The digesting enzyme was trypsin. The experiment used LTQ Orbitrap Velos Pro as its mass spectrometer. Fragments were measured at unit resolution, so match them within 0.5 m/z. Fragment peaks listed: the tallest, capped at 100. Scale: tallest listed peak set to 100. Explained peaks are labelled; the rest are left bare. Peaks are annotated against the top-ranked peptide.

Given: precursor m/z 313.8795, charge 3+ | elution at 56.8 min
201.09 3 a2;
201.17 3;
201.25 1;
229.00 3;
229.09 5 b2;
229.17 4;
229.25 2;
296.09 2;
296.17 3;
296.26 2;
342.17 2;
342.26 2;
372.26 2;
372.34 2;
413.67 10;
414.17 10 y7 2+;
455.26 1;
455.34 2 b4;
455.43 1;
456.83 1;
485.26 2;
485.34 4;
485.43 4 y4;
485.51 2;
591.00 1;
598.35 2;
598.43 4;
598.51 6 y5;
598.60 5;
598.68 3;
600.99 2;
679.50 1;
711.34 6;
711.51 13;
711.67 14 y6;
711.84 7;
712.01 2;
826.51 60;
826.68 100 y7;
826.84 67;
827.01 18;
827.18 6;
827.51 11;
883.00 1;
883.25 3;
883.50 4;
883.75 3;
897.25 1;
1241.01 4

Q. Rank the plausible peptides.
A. IDILIKPK (very strong)

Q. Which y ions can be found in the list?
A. y4, y5, y6 and y7.

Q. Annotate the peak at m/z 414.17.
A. The peak at m/z 414.17 is assigned to y7 2+, which represents the last 7 residues (DILIKPK), charge 2+.

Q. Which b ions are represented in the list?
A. b2 and b4.